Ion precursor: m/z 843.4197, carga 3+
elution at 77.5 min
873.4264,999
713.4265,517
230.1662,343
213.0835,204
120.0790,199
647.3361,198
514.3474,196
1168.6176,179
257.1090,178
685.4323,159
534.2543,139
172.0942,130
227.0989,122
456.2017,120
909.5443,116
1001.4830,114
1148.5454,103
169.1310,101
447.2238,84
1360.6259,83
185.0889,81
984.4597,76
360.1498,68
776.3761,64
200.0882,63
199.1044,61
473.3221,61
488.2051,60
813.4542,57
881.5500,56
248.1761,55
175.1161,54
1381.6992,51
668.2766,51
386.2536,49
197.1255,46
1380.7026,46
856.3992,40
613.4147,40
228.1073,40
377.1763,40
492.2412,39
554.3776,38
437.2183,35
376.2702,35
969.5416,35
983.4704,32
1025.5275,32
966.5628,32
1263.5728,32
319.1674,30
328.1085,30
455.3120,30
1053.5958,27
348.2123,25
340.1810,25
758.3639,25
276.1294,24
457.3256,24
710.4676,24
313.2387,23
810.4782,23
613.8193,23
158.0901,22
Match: (+229.16)-VGVK(+100.02)PVGSDPDFQPELSGAGSR, probability 90%
Formula: C107[13C]4H175N28[15N]O38; Calculated mass: 2527.2757 Da; Intensity explained: 81%; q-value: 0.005; Source protein: Thioredoxin-like protein 1 (Txnl1, Q8CDN6); Position in protein: 2-23; Organism: Mus musculus; Neutral mass: 2527.237 Da; Order taken from the database: V1-G2, V3-K4, G18-A19, G20-S21
Fragment matches: y1 175.1161 | y3 319.1674 | y5 447.2238 | y6 534.2543 | y7 647.3361 | y8 776.3761 | y9 873.4264 | y9(2+) 437.2183 | y10 1001.4830 | y11 1148.5454 | y12 1263.5728 | y13 1360.6259 | b2 386.2536 | b4 713.4265 | b5 810.4782 | b6 909.5443 | b7 966.5628 | b8 1053.5958 | b9 1168.6176 | b11 1380.7026 | y1-NH3 158.0901 | y8-H2O 758.3639 | y9-NH3 856.3992 | y10-H2O 983.4704 | y10-NH3 984.4597 | y10-H2O(2+) 492.2412 | b4-H2O(2+) 348.2123 | a3 457.3256 | a4 685.4323 | a6 881.5500 | internal PV-CO 169.1310 | internal DP-CO 185.0889 | internal PV 197.1255 | internal PE-CO 199.1044 | internal DP 213.0835 | internal PE 227.0989 | internal FQ 276.1294 | internal DPD 328.1085 | internal PEL 340.1810 | internal PDF 360.1498 | internal PVGSD 456.2017 | internal PDFQ 488.2051 | imm. F 120.0790 | tag ion 230.1662 | b11 M+1 1381.6992

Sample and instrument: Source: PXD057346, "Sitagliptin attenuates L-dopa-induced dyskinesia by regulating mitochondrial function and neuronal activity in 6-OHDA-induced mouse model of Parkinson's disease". organism=Mus musculus. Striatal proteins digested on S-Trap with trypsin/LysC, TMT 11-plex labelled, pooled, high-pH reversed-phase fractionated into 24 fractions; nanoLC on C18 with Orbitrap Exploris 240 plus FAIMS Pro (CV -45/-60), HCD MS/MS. Sample conditions: run type: fraction series; material: striatum; mixed conditions: vehicle + L-dopa and sitagliptin + L-dopa; fraction: fraction 03. Proteins were digested with trypsin. The instrument was Orbitrap Exploris 240, and the fragmentation method was HCD.